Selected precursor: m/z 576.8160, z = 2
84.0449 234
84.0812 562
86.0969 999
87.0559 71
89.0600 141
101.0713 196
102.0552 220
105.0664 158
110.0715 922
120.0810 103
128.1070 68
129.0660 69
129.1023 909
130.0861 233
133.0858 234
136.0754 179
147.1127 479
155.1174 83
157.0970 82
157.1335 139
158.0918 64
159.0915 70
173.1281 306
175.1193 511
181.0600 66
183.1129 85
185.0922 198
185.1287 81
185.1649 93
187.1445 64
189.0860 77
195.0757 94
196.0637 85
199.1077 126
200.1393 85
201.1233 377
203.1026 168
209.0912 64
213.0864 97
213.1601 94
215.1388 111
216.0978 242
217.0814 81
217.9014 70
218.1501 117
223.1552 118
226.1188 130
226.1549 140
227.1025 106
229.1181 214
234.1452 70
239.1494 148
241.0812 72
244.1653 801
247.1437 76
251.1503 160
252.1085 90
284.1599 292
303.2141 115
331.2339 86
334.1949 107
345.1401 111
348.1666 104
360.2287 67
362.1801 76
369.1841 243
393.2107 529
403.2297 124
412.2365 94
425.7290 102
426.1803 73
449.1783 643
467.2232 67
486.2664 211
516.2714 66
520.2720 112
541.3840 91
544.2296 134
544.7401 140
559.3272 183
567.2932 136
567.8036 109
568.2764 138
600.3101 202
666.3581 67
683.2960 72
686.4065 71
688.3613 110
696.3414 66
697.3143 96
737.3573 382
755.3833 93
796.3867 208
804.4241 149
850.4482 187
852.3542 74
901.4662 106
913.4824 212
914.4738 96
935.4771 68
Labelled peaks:
E-H2O immonium	84.0449
K-NH3 immonium	84.0812
L/I immonium	86.0969
E immonium	102.0552
H immonium	110.0715
y1-H2O	129.1023
y1-NH3	130.0861
y1	147.1127
a2	173.1281
b2-H2O	183.1129
b2	201.1233
y2-H2O	226.1549
y2	244.1653
y7-H2O(2+)	403.2297
y7(2+)	412.2365
b4	467.2232
y9(2+)	520.2720
b5	568.2764
y6	686.4065
b6	697.3143
b7	796.3867
y8-NH3	935.4771
Best candidate: LSEHTEVLPK
P(correct): 99%
Theoretical neutral mass: 1151.6186 Da
Share of listed intensity explained: 40%
Backbone bonds with an ion: 9 of 9
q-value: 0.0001
Protein match: Negative elongation factor A isoform X1 (nelfa, A0AB32TSV4)
Protein positions: 497-506
Taxon: Danio rerio
Measured neutral mass: 1151.617 Da
Order not fixed by the main ion series: none

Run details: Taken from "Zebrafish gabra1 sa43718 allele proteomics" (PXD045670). Sample species: Danio rerio. Protein digestion was performed with trypsin. Acquisition instrument: Q Exactive.